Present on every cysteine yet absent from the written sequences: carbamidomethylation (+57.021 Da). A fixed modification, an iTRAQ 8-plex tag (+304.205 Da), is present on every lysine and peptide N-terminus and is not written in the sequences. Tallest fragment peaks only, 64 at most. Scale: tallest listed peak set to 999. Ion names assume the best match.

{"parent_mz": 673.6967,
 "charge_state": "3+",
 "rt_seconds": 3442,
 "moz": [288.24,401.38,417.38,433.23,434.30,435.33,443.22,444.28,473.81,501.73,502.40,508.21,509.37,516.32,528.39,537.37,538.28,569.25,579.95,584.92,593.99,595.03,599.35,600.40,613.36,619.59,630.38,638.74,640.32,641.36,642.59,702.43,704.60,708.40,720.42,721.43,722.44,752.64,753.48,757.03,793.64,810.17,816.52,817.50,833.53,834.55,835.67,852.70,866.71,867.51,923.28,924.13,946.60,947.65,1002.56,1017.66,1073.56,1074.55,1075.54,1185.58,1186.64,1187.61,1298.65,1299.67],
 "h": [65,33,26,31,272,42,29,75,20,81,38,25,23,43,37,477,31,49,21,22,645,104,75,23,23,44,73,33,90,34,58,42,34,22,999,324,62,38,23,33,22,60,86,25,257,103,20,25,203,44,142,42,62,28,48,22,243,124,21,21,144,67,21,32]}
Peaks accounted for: [(288.24, "y2"), (401.38, "y3"), (434.30, "b1"), (435.33, "b1+i"), (473.81, "y8²⁺"), (501.73, "b7²⁺"), (516.32, "y4"), (537.37, "b8²⁺"), (593.99, "b9²⁺"), (630.38, "b3"), (702.43, "y6-H2O"), (720.42, "y6"), (721.43, "y6+i"), (793.64, "y15²⁺"), (816.52, "b5"), (817.50, "b5+i"), (833.53, "y7"), (834.55, "y7+i"), (866.71, "b14²⁺"), (923.28, "b15²⁺"), (946.60, "y8"), (947.65, "y8+i"), (1002.56, "b7"), (1017.66, "y9"), (1073.56, "b8"), (1074.55, "b8+i"), (1186.64, "b9"), (1187.61, "b9+i"), (1299.67, "b10")]
Best match: EPVGEGEALLGM[Oxidation]DLLR [high, 99%]
Modifications: oxidation on M12
Formula: C80[13C]7H147N22[15N]O29S
Error: +1.1 ppm
Matched intensity: 78%
Cleavages seen: 11 of 15
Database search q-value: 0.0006
Observed mass: 2018.068 Da
Residues whose order the peaks leave open: P2-V3, G4-E5, G6-E7, G11-M12

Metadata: Species: Rattus rattus. Recorded for this sample: material: INS-1E insulinoma cells; strain: INS-1E. Protein digestion was performed with trypsin. Instrument: LTQ Orbitrap Velos, CID. The fragment scans are low resolution (about ±0.5 m/z).